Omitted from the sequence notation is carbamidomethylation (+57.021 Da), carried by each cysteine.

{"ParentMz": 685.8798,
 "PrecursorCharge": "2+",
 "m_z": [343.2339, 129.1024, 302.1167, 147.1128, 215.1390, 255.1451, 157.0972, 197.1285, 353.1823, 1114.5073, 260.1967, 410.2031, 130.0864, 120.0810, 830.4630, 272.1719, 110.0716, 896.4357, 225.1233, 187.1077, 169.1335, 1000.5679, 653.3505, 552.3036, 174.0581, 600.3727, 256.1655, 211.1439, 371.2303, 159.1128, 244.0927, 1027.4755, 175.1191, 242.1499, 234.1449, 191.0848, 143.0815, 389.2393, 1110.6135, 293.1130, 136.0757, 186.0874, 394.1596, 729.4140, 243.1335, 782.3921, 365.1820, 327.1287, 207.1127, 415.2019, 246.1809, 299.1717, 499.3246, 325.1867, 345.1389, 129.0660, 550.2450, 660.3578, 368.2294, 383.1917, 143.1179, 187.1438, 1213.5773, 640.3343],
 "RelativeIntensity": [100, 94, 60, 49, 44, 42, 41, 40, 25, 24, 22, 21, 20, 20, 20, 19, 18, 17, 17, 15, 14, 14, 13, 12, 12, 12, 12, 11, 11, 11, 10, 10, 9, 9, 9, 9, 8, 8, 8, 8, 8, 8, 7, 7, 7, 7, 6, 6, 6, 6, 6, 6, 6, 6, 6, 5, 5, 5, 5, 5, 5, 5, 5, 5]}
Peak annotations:
mz,ion
147.1128,y1
246.1809,y2
343.2339,y3
499.3246,y5
600.3727,y6
729.4140,y7
830.4630,y8
1000.5679,y10
243.1335,b2
129.1024,y1-H2O
130.0864,y1-NH3
1110.6135,y11-H2O
225.1233,b2-H2O
353.1823,b3-H2O
410.2031,b4-H2O
215.1390,a2
299.1717,LQG internal
Suggested sequence: ELQGLTETGVPVK, 99%
Chemical formula: C60H103N15O21 | Theoretical neutral mass: 1369.7453 Da | Bond coverage: 9 of 12 | Observed mass: 1369.745 Da

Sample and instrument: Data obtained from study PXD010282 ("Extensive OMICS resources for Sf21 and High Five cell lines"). Species listed for the study: Spodoptera frugiperda and Trichoplusia ni. The proteins underwent trypsin digestion. Where isotope peaks gave a fragment's charge, it was converted to its singly charged m/z.